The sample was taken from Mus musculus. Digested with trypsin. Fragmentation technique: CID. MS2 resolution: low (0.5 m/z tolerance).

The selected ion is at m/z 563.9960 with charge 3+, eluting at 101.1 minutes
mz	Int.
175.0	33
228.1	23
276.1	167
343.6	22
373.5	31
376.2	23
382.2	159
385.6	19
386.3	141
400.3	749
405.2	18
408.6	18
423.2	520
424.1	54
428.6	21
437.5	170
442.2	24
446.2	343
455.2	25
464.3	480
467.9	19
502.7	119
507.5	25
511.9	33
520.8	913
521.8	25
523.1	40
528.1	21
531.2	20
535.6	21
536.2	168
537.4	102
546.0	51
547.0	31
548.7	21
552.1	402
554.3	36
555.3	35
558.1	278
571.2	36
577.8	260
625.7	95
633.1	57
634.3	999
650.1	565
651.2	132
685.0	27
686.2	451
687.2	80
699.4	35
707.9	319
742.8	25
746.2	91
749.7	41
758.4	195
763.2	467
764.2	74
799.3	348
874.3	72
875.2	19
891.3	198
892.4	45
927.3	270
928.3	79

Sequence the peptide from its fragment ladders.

The precursor m/z of 563.9960 at charge 3+ translates to a neutral mass of 1688.966 Da.

y ladder (C-terminus first), start = water + proton (19.018):
y1 175.0: +156.0 = R
y2 276.1: +101.1 = T
y3 423.2: +147.1 = F
y4 536.2: +113.0 = L/I
y5 650.1: +113.9 = N
y6 763.2: +113.1 = L/I
y7 891.3: +128.1 = Q
Last y ion to whole peptide (MH+): 798.7 = a stretch of undetermined residues

Here is the b series, read from the N-terminus and starting from a proton (1.007):
b2 442.2: +441.2 = maybe D + P, or L/I + V, after taking off the terminal +229.16; order not shown
b3 571.2: +129.0 = E
b4 686.2: +115.0 = D
b5 799.3: +113.1 = L/I
b6 927.3: +128.0 = Q

Sequence with mass gaps: <441.2>EDLQLNLFTR. L stands for leucine or isoleucine, which have the same mass.

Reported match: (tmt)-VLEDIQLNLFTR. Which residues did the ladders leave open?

441.2: (tmt)-VL, 441.315 by calculation
Peptide mass: 1688.966 Da (calculated).

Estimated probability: 0.99
Annotation: 175.0: y1; 276.1: y2; 382.2: y6^2+; 400.3: b5^2+; 423.2: y3; 437.5: y7-NH3^2+ or y7-H2O^2+; 442.2: b2; 446.2: y7^2+; 464.3: b6^2+; 502.7: y8^2+; 520.8: b7^2+; 536.2: y4; 558.1: prec-H2O^3+; 571.2: b3; 577.8: b8^2+; 625.7: b9-H2O^2+ or b9-NH3^2+; 634.3: b9^2+; 650.1: y5; 651.2: y5 13C; 686.2: b4; 687.2: b4 13C; 707.9: b10^2+; 746.2: y6-NH3; 758.4: b11^2+; 763.2: y6; 764.2: y6 13C; 799.3: b5; 891.3: y7; 892.4: y7 13C; 927.3: b6; 928.3: b6 13C